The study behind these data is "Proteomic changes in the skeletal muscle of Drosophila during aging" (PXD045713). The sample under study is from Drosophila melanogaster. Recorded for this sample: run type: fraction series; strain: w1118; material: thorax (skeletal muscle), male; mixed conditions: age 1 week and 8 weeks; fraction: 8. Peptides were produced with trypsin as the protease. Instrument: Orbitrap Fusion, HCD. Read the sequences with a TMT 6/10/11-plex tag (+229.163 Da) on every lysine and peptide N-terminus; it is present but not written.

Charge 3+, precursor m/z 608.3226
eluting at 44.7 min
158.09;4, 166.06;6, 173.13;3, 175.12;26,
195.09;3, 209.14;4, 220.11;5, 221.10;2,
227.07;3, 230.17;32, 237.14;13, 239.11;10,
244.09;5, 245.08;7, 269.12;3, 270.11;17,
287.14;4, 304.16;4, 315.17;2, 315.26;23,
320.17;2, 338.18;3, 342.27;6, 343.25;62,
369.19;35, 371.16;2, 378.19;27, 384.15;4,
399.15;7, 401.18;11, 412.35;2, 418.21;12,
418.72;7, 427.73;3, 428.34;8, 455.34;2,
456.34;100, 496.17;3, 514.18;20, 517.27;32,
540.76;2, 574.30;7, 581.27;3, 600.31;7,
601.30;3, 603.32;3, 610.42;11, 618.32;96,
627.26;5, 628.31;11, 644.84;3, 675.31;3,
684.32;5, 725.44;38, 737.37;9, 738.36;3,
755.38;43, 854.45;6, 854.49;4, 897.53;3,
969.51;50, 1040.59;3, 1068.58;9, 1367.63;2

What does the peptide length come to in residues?
Length: 14 residues.

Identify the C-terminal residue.
R, arginine.

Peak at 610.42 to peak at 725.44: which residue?
The spacing comes out at 115.02. That corresponds to aspartate (D), residue mass 115.03.

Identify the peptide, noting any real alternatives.
ILPGDEDVHTVNER
ID confidence: 99%
Alternatives: none found

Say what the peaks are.
y(1): 175.12
y(2): 304.16
y(3): 418.21
y(4): 517.27
y(5): 618.32
y(6): 755.38
y(6)++: 378.19
y(7): 854.45
y(7)++: 427.73
y(12): 1367.63
y(12)++: 684.32
b(1): 343.25
b(2): 456.34
b(4): 610.42
b(5): 725.44
b(6): 854.49
b(7): 969.51
b(8): 1068.58
b(9)++: 603.32
y(1)-NH3: 158.09
y(2)-NH3: 287.14
y(3)-NH3: 401.18
y(5)-H2O: 600.31
y(5)-NH3: 601.30
y(6)-H2O: 737.37
y(6)-NH3: 738.36
y(6)-H2O++: 369.19
y(7)-H2O++: 418.72
y(9)-H2O++: 540.76
y(12)-H2O++: 675.31
b(10)-H2O++: 644.84
a(1): 315.26
a(2): 428.34
a(8): 1040.59
int(VH-CO): 209.14
int(HT-H2O): 221.10
int(DE-H2O): 227.07
int(VH): 237.14
int(HT): 239.11
int(NE): 244.09
int(DE): 245.08
int(PGD): 270.11
int(TVN): 315.17
int(VHT-H2O): 320.17
int(VHT): 338.18
int(PGDE): 399.15
int(PGDED): 514.18
tag ion: 230.17

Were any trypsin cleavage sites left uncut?
None were missed.